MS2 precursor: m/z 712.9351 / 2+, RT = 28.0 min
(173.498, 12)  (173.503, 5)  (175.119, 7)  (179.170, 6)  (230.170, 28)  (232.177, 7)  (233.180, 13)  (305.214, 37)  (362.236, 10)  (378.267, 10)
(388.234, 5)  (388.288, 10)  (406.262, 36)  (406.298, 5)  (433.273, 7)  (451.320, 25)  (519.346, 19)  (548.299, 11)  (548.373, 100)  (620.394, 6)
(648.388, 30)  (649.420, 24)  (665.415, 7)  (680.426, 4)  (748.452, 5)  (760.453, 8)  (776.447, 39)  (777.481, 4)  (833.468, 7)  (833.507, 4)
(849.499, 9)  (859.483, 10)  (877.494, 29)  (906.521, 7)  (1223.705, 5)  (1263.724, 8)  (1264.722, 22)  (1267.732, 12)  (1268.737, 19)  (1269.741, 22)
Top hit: [TMTpro]-TLEQTPK[TMTpro]
Certainty: 0.99
Chemical formula: C51[13C]14H111N11[15N]4O19
Calculated monoisotopic mass: 1423.8532 Da
Backbone bonds with an ion: 6 of 6
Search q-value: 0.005
Protein: Ectonucleoside triphosphate diphosphohydrolase 5 (Entpd5, Q6P6S9)
Residues: 215-221
Taxon: Rattus norvegicus
Identified fragments: y2 = 548.373, b4 = 776.447, cleaved tag = 305.214, b1 = 406.262, b3 = 648.388, b5 = 877.494, y1 = 451.320, y3 = 649.420, b2 = 519.346, b5-H2O = 859.483, a1 = 378.267, a5 = 849.499, y4-NH3 = 760.453, y5 = 906.521, a3 = 620.394, a4 = 748.452, y4 = 777.481

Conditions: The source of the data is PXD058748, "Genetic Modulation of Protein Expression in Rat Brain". The specimen is from Rattus norvegicus. Sample conditions: material: whole brain. Cleavage enzyme: trypsin. Spectra from Orbitrap Fusion, fragmentation method HCD.